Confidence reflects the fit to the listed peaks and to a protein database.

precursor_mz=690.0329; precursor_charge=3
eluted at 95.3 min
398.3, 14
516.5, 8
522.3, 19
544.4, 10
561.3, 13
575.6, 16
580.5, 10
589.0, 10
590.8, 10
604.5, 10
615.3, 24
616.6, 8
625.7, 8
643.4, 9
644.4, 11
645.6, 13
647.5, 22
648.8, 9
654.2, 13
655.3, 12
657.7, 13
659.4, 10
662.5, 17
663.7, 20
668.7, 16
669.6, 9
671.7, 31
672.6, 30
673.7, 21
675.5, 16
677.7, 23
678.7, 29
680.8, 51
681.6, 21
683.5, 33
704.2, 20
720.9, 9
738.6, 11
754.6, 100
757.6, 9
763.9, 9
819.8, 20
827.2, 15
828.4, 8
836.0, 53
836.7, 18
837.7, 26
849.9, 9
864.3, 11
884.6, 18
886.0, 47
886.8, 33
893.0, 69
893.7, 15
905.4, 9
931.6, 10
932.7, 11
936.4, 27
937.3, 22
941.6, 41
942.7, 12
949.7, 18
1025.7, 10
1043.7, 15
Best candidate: (+26.02)-SGLNYTILHPGALTNAAGSGK (confidence 0.85)
Mods: an acetaldehyde adduct on the N-terminus | Theoretical neutral mass: 2067.0749 Da | Mass error: +1.0 ppm | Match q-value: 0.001 | From protein: Uncharacterized protein (NWMN_2048, A0A0H3KI18) | Position in protein: 144-164 | Protein's organism: Staphylococcus aureus | Neutral mass: 2067.077 Da | Order not shown by the fragments: S1-G2, L8-H9, P10-T14, N15-K21
Matched peaks:
398.3,b4
522.3,y12(2+)
561.3,b5
590.8,y13(2+) or b11(2+)
604.5,y7
647.5,y14(2+)
704.2,y15(2+)
754.6,y16(2+)
836.0,y17(2+)
893.0,y18(2+)
949.7,y19(2+)

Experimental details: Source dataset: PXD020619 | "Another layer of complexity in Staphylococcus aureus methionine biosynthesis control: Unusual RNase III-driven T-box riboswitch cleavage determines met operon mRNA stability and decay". Species of origin: Staphylococcus aureus subsp. aureus str. Newman. Enzyme: trypsin. Peptide fragmentation: CID. Low-resolution MS/MS; allow 0.5 m/z on fragment masses.